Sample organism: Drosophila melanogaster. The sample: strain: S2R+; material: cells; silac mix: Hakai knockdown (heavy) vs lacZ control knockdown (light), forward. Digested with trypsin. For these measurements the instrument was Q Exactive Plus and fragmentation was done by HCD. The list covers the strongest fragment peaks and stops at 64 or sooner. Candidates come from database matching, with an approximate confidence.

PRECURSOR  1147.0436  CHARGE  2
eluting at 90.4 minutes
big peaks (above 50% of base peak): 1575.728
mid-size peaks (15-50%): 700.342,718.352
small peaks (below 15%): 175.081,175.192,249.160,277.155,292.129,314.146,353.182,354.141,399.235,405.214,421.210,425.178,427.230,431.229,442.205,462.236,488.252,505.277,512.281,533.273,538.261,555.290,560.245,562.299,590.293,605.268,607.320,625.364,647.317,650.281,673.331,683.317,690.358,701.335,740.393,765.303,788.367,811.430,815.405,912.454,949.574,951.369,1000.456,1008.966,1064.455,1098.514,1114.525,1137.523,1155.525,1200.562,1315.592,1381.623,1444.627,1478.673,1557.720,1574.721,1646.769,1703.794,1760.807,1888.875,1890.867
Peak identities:
m/z 1575.728: y15
m/z 718.352: b8
m/z 700.342: b8-H2O
m/z 1478.673: y14
m/z 788.367: y15 2+
m/z 690.358: a8
m/z 1381.623: y13
m/z 1760.807: y18
m/z 405.214: b3
m/z 590.293: b6
m/z 512.281: y4
m/z 1155.525: y11
m/z 1888.875: y20
m/z 1557.720: y15-H2O
m/z 1646.769: y16
m/z 1703.794: y17
m/z 815.405: b9
m/z 249.160: a2
m/z 314.146: internal-QGAG
m/z 462.236: b4
m/z 647.317: b7
m/z 1098.514: y10
m/z 625.364: y5
m/z 1008.966: y21 2+
m/z 740.393: y6
m/z 533.273: b5
m/z 292.129: internal-YQ
m/z 277.155: b2
m/z 505.277: a5
m/z 562.299: a6
m/z 811.430: y7
m/z 1137.523: y11-H2O
m/z 912.454: b10
m/z 421.210: internal-PPPE
m/z 1000.456: y21-NH3 2+
Peptide: LYQGAGGAPPPEGGDDADLK(+8.01)DEL
Reliability: 99%
Bond coverage: 15 of 22
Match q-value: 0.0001
Protein: Endoplasmic reticulum chaperone BiP (Hsc70-3, P29844)
Location: 634-656
Species: Drosophila melanogaster
Order not fixed by the main ion series: L1-Y2, P11-E12, G14-D16, K20-L23